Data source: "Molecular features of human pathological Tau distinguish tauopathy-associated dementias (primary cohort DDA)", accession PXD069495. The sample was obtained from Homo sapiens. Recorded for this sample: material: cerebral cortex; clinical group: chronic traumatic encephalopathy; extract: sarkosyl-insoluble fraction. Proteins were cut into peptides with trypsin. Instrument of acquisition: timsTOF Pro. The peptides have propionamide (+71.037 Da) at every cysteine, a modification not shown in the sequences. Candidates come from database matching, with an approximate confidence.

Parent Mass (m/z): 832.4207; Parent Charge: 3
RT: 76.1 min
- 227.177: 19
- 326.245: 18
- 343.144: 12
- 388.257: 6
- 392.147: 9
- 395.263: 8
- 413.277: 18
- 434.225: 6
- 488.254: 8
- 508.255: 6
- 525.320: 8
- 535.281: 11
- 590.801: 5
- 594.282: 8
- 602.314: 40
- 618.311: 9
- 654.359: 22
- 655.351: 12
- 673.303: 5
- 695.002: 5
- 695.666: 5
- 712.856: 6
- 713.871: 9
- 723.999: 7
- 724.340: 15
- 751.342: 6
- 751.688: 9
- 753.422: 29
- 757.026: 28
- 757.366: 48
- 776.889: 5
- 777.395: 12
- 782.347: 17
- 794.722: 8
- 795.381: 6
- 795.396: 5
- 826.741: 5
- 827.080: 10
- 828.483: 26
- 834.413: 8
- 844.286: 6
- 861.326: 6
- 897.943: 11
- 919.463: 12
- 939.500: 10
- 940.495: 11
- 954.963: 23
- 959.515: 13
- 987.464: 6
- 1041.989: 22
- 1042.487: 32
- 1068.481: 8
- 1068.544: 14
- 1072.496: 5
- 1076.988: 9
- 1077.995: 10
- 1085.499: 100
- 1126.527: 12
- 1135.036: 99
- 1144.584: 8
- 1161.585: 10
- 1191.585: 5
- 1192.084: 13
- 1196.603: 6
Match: ILVSCNNQQDLQEWVEHLQK (confidence 99%)
PTMs: only the fixed ones | Molecular formula: C108H171N31O35S | Theoretical neutral mass: 2494.2275 Da | Error: +5.1 ppm | From protein: Rho guanine nucleotide exchange factor 7 (ARHGEF7, Q14155) | Protein's organism: Homo sapiens | Precursor neutral mass: 2494.240 Da | Order taken from the database: N7-Q8, L18-K20
Peaks accounted for:
m/z 227.18: b(2)
m/z 326.25: b(3)
m/z 388.26: y(3)
m/z 395.26: b(4)-H2O
m/z 413.28: b(4)
m/z 508.26: internal-EHLQ
m/z 525.32: y(4)
m/z 654.36: y(5)
m/z 655.35: y(10)^2
m/z 712.86: y(11)^2
m/z 753.42: y(6)
m/z 757.03: y(18)^3
m/z 757.37: y(18)^3 13C
m/z 776.89: y(12)^2
m/z 794.72: y(19)^3
m/z 826.74: precursor-NH3^3
m/z 827.08: precursor-NH3^3 13C
m/z 897.94: y(14)^2
m/z 939.50: y(7)
m/z 954.96: y(15)^2
m/z 1041.99: y(16)^2
m/z 1042.49: y(16)^2 13C
m/z 1068.54: y(8)
m/z 1076.99: y(17)-NH3^2
m/z 1085.50: y(17)^2
m/z 1126.53: y(18)-NH3^2
m/z 1135.04: y(18)^2
m/z 1191.59: y(19)^2
m/z 1192.08: y(19)^2 13C
m/z 1196.60: y(9)